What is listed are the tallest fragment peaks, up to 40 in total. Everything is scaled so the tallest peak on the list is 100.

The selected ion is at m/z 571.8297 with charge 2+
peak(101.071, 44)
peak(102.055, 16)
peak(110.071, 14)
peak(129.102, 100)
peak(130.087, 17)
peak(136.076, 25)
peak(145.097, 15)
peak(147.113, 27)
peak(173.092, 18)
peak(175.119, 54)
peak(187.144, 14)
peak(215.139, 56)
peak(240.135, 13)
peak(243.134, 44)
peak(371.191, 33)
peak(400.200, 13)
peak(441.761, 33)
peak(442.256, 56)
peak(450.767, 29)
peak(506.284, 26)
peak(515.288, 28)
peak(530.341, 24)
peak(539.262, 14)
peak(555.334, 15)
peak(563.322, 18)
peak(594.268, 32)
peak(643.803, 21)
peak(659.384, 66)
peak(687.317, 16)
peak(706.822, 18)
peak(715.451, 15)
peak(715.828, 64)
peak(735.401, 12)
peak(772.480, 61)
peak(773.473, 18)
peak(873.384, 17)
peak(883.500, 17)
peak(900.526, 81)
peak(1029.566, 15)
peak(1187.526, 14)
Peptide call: LEQIENLKR
Reliability: very strong
Molecular formula: C49H87N15O16
Monoisotopic mass: 1141.6455 Da
Matched intensity: 53%
Bond coverage: 6 of 8
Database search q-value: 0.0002
What each peak is: 900.526 (y7), 659.384 (y5), 442.256 (y7-NH3++), 215.139 (a2), 175.119 (y1), 101.071 (imm. Q), 243.134 (b2), 371.191 (b3), 441.761 (y7-H2O++), 450.767 (y7++), 515.288 (y8++), 506.284 (y8-H2O++), 530.341 (y4), 563.322 (precursor-NH3++), 883.500 (y7-NH3), 102.055 (imm. E), 1029.566 (y8)

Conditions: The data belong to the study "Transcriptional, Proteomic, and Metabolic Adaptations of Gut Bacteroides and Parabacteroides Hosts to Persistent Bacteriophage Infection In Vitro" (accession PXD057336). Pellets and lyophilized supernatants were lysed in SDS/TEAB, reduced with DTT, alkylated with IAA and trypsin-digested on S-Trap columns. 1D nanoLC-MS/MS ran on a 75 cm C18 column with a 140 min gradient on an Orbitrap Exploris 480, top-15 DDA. Proteins were digested with trypsin. The fragmentation method was HCD, and the measurements were made on Orbitrap Exploris 480.